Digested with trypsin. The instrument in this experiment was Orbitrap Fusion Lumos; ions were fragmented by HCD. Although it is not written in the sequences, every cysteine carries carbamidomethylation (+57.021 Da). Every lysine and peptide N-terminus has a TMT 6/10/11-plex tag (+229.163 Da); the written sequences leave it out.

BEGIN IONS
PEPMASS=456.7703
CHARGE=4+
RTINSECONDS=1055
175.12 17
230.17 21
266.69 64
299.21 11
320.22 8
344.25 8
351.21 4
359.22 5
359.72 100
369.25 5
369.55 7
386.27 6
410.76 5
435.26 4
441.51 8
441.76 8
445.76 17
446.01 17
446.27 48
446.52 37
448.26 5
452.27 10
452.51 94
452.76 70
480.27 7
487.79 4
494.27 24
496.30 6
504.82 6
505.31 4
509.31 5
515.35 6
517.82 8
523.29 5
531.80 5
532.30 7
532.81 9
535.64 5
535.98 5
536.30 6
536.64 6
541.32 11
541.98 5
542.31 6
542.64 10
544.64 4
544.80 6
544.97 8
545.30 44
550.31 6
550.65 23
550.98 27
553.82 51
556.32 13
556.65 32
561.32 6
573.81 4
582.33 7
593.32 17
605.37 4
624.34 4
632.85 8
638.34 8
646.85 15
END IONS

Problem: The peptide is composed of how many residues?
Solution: Its length is 12 residues.

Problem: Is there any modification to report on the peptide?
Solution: No, none.

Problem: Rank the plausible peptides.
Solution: RPRPTPGDGEKR
P(correct): 0.99
Next best: none in contention

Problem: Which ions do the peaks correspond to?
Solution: 175.12 (y1), 230.17 (whole tag), 266.69 (y2²⁺), 320.22 (b3²⁺), 351.21 (y4-NH3²⁺), 359.72 (y4²⁺), 369.55 (b8³⁺), 386.27 (b1), 410.76 (b5-NH3²⁺), 452.27 (p-H2O⁴⁺), 452.51 (p-NH3⁴⁺), 452.76 (p-NH3⁴⁺+i), 480.27 (y11³⁺), 487.79 (b7-NH3²⁺), 494.27 (y7²⁺), 496.30 (b7²⁺), 515.35 (y2-NH3), 544.80 (y8²⁺), 545.30 (b8-NH3²⁺), 553.82 (b8²⁺), 573.81 (b9-NH3²⁺), 582.33 (b9²⁺), 593.32 (y9²⁺), 638.34 (b10-NH3²⁺), 646.85 (b10²⁺)

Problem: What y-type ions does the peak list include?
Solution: y1, y2, y4, y7, y8, y9 and y11.

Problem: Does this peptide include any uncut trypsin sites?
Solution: 1 (after K11).